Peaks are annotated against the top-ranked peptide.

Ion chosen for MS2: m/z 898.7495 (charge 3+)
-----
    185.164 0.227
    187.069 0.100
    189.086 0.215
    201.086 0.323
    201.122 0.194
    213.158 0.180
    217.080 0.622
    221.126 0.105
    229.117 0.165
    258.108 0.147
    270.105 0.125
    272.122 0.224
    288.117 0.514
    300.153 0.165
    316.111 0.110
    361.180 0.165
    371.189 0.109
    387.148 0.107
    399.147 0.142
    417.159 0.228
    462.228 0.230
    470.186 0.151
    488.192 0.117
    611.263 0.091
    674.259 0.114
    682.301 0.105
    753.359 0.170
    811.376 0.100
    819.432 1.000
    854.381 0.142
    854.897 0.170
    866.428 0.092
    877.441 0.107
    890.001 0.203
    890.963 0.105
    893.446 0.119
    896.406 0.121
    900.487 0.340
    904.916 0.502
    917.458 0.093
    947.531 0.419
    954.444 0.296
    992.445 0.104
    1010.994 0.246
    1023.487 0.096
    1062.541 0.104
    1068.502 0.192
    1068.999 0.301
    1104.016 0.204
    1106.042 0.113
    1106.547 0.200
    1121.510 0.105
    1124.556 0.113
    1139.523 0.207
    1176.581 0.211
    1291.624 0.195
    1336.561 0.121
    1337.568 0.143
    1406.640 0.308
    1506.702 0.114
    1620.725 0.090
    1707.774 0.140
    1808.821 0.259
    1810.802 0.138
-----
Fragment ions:
361.180 → y3
462.228 → y4
819.432 → y7
947.531 → y8
1062.541 → y9
1176.581 → y10
1291.624 → y11
1406.640 → y12
753.359 → y13^2+
1620.725 → y14
1707.774 → y15
854.381 → y15^2+
1808.821 → y16
904.916 → y16^2+
954.444 → y17^2+
1010.994 → y18^2+
1068.502 → y19^2+
1104.016 → y20^2+
1139.523 → y21^2+
217.080 → b2
288.117 → b3
417.159 → b4
488.192 → b5
674.259 → b7
896.406 → y16-NH3^2+
270.105 → b3-H2O
399.147 → b4-H2O
470.186 → b5-H2O
189.086 → a2
185.164 → internal LV-CO
187.069 → internal DA
201.086 → internal AE
201.122 → internal VT
213.158 → internal LV
229.117 → internal DL
258.108 → internal AAD
272.122 → internal AEA
300.153 → internal ADL
316.111 → internal DAE
371.189 → internal AADL
387.148 → internal DAEA
1068.999 → y19^2+ M+1
Ranked matches:
1) TDAEAADLVTSDVDDNDKPFLTGER (99%)
Share of listed intensity explained: 77%
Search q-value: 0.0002
Neutral mass: 2693.227 Da

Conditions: The peptides result from digestion with trypsin. Acquisition details: instrument Q Exactive Plus, fragmentation HCD.